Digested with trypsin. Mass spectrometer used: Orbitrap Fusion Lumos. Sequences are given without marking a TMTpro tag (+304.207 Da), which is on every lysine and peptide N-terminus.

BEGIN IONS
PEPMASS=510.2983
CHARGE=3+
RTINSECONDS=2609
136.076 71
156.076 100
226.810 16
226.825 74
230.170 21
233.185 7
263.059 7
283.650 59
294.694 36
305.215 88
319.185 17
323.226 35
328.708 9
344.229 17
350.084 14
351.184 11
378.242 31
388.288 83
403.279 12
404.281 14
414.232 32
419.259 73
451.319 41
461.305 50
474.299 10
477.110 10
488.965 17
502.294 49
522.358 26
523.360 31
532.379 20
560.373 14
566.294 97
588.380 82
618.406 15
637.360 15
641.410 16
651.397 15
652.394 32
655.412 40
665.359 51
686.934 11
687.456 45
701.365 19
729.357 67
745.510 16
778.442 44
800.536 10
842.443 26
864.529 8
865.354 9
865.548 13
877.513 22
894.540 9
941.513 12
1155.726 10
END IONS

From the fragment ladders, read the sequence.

The precursor at m/z 510.2983 with charge 3+ has a neutral mass of 1527.873 Da.

The y series goes from the C-terminus, and its starting value is water plus a proton (19.018):
y1 156.076: +137.058 = H
y2 588.380: +432.304 = K(+304.21)
y3 687.456: +99.076 = V
y4 800.536: +113.080 = L/I
Remainder from the last y ion to MH+: 728.34 = a gap that this step does not resolve

The b ions, taken from the N-terminus, build up from a proton (1.007):
b1 419.259: +418.252 = N with the terminal +304.21
b2 566.294: +147.035 = M(+15.99)
b3 729.357: +163.063 = Y
b4 842.443: +113.086 = L/I
b5 941.513: +99.070 = V
Gap between the last b ion and the whole peptide (MH+, less water): 569.36 = possibly H + K(+304.21) (order not shown)

We match the spectrum to NM(ox)YIVKH, calculated mass 1527.873 Da. Telling L from I takes more than these masses.

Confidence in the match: confident
Peak annotations:
imm(Y)	136.076
y1	156.076
y2(2+)	294.694
whole tag	305.215
y3(2+)	344.229
b1	419.259
prec-CH4SO(3+)	488.965
b2-CH4SO	502.294
b2	566.294
y2	588.380
b3-CH4SO	665.359
y3	687.456
a3	701.365
b3	729.357
b4-CH4SO	778.442
y4	800.536
b4	842.443
b5-CH4SO	877.513
b5	941.513